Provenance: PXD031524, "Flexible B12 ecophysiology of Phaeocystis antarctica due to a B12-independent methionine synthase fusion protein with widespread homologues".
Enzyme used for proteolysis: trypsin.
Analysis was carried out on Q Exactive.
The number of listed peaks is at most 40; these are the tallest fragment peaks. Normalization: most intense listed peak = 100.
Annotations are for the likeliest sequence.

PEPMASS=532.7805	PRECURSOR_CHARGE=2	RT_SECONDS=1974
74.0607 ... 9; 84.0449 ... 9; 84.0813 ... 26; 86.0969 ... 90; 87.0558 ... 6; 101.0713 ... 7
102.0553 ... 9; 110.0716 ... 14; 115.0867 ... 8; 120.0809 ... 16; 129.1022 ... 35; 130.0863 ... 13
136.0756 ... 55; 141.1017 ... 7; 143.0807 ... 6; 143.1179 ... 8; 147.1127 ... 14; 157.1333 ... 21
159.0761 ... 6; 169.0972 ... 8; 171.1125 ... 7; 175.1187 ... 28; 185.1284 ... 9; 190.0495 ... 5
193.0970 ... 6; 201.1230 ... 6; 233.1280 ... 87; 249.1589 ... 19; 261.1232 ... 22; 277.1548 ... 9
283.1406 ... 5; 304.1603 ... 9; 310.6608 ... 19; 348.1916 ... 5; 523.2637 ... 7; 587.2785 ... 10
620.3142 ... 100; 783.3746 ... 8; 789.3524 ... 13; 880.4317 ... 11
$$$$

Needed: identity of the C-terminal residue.
Arginine [R].

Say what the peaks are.
- 86.0969: imm. L/I
- 87.0558: imm. N
- 136.0756: imm. Y
- 141.1017: int(AP-CO)
- 157.1333: a2
- 169.0972: int(AP)
- 175.1187: y1
- 185.1284: b2
- 233.1280: int(PY-CO)
- 261.1232: int(PY)
- 283.1406: int(PAN)
- 310.6608: y5 2+
- 523.2637: y4
- 620.3142: y5
- 783.3746: y6
- 880.4317: y7

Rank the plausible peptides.
LAPYPANYR [very strong]